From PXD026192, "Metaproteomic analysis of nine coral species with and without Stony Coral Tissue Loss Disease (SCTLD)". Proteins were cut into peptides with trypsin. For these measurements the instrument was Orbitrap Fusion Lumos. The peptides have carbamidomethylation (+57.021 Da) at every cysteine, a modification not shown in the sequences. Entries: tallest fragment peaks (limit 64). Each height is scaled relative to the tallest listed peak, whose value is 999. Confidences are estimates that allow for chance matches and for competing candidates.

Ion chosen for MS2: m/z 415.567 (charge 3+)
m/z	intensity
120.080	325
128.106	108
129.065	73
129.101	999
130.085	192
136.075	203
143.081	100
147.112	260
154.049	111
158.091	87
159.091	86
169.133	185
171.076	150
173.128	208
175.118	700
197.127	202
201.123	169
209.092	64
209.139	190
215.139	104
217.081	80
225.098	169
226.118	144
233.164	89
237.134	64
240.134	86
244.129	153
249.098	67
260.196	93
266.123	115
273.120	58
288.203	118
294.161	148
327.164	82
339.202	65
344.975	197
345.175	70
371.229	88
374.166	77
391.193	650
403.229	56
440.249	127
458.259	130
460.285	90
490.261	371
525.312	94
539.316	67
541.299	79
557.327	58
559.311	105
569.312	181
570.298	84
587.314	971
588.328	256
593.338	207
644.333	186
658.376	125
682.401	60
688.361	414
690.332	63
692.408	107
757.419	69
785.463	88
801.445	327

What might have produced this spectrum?
* VTDKLTPVTDR: confident

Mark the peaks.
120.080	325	?
128.106	108	?
129.065	73	?
129.101	999	?
130.085	192	?
136.075	203	?
143.081	100	?
147.112	260	?
154.049	111	?
158.091	87	y1-NH3
159.091	86	?
169.133	185	int PV-CO
171.076	150	?
173.128	208	a2
175.118	700	y1
197.127	202	int PV
201.123	169	b2
209.092	64	?
209.139	190	?
215.139	104	int LT
217.081	80	int TD
225.098	169	?
226.118	144	?
233.164	89	?
237.134	64	?
240.134	86	?
244.129	153	int DK
249.098	67	?
260.196	93	?
266.123	115	?
273.120	58	y2-NH3
288.203	118	?
294.161	148	y5++
327.164	82	int TDK-H2O
339.202	65	?
344.975	197	?
345.175	70	int TDK
371.229	88	?
374.166	77	y3-NH3
391.193	650	y3
403.229	56	?
440.249	127	?
458.259	130	int TDKL
460.285	90	?
490.261	371	y4
525.312	94	?
539.316	67	b5-H2O
541.299	79	?
557.327	58	b5
559.311	105	?
569.312	181	?
570.298	84	?
587.314	971	y5
588.328	256	?
593.338	207	?
644.333	186	?
658.376	125	b6
682.401	60	?
688.361	414	y6
690.332	63	?
692.408	107	?
757.419	69	?
785.463	88	?
801.445	327	y7

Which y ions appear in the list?
y1, y3, y4, y5, y6 and y7.

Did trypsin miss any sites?
The sequence shows 1: after K4.